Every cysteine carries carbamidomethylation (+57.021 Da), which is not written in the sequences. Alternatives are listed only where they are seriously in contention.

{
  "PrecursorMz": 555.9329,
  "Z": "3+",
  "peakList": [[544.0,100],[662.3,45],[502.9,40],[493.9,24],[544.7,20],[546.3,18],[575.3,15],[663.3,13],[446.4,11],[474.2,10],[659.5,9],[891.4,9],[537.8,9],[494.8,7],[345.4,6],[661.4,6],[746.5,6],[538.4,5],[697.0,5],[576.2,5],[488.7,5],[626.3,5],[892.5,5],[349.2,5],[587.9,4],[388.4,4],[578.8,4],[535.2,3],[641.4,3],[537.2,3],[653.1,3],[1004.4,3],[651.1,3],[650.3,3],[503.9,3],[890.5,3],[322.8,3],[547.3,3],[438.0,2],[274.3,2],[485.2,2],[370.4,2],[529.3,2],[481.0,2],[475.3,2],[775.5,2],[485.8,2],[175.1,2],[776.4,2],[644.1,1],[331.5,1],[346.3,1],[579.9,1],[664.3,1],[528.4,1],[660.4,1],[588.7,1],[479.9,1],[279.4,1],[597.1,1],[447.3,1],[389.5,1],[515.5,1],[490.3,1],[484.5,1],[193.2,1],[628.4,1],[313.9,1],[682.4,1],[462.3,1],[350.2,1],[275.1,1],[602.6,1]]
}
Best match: NETETSLSSNSELVR (0.99)
Mods: none | Chemical formula: C66H112N20O30 | Calculated monoisotopic mass: 1664.7853 Da
Annotated peaks: 274.3 y(2), 891.4 y(8), 446.4 y(8)^2, 1004.4 y(9), 502.9 y(9)^2, 546.3 y(10)^2, 661.4 y(12)^2, 345.4 b(3), 474.2 b(4), 575.3 b(5), 662.3 b(6), 388.4 b(7)^2, 697.0 b(13)^2, 746.5 b(14)^2, 370.4 y(3)-NH3, 493.9 y(9)-H2O^2, 475.3 b(4) 13C, 576.2 b(5) 13C, 663.3 b(6) 13C, 892.5 y(8) 13C

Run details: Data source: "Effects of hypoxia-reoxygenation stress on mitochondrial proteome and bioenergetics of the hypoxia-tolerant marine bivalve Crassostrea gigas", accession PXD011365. Material from Magallana gigas was analysed. Sample details: material: gill mitochondria; extract: phosphoprotein-enriched mitochondrial proteins. The peptides come from proteins digested with trypsin. Expect fragment mass errors of up to 0.5 m/z.